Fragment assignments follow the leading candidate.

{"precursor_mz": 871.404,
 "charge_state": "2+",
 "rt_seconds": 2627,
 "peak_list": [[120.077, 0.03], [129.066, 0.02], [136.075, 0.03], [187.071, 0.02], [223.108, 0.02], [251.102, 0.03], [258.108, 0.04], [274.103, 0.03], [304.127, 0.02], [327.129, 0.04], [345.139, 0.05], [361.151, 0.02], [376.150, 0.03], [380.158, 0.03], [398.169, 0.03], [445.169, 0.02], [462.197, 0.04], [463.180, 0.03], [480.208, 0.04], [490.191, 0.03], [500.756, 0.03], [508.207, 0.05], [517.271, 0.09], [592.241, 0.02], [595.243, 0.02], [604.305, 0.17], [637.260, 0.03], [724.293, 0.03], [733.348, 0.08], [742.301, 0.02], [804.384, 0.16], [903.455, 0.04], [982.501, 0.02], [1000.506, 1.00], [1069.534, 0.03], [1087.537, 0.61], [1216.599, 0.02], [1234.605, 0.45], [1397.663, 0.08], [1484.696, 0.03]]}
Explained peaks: 517.271 y5, 604.305 y6 +S, 733.348 y7 +E, 804.384 y8 +A, 903.455 y9 +V, 1000.506 y10 +P, 500.756 y10²⁺, 1087.537 y11 +S, 1234.605 y12 +F, 1397.663 y13 +Y, 1484.696 y14 +S, 129.066 b2 +AG, 258.108 b3 +E, 345.139 b4 +S, 508.207 b5 +Y, 742.301 b7 +FS, 982.501 y10-H2O, 1069.534 y11-H2O, 1216.599 y12-H2O, 327.129 b4-H2O, 490.191 b5-H2O, 637.260 b6-H2O, 724.293 b7-H2O, 480.208 a5, 187.071 internal-GE, 223.108 internal-SY-CO, 251.102 internal-SY, 274.103 internal-GES, 380.158 internal-SYF-H2O, 398.169 internal-SYF, 136.075 Imm-Y
Peptide matches:
1. AGESYFSPVAESPASSR (0.99)
Mods: none | Formula: C75H112N20O28 | Calculated mass: 1740.7955 Da | Bond coverage: 11 of 16 | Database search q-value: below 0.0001

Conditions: The material is from Sordaria macrospora. Recorded for this sample: strain: R19027 (wild type); genotype: wild type; genome: PRJNA391581; material: mycelium; time: 7 days; medium: BMM liquid medium; method: trypsin digestion, pH 8. Enzymatic digestion was performed using trypsin.